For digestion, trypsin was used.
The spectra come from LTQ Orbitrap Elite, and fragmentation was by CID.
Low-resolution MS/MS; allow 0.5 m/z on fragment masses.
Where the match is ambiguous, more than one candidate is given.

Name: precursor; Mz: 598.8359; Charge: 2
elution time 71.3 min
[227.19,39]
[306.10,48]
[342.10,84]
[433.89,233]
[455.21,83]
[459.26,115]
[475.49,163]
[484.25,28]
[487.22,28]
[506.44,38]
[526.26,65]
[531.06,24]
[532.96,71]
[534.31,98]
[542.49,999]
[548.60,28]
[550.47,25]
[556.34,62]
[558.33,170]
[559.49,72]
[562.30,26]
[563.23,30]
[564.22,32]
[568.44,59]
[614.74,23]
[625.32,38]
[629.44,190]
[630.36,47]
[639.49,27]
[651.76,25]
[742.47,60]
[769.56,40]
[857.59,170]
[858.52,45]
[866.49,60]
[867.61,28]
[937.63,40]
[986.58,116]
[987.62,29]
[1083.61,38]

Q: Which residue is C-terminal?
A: Arginine [R].

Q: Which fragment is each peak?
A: y(4) (459.26), y(5) +V (558.33), y(6) +A (629.44), y(7) +L (742.47), y(8) +D (857.59), y(9) +E (986.58), y(10) +P (1083.61), y(10)²⁺ (542.49), b(4) (455.21), b(5) +L (568.44), b(6) +A (639.49), y(5) 13C (559.49), y(6) 13C (630.36), y(8) 13C (858.52), y(9) 13C (987.62)

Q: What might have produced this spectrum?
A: IPEDLAVNVAR
Chance of being right: 0.99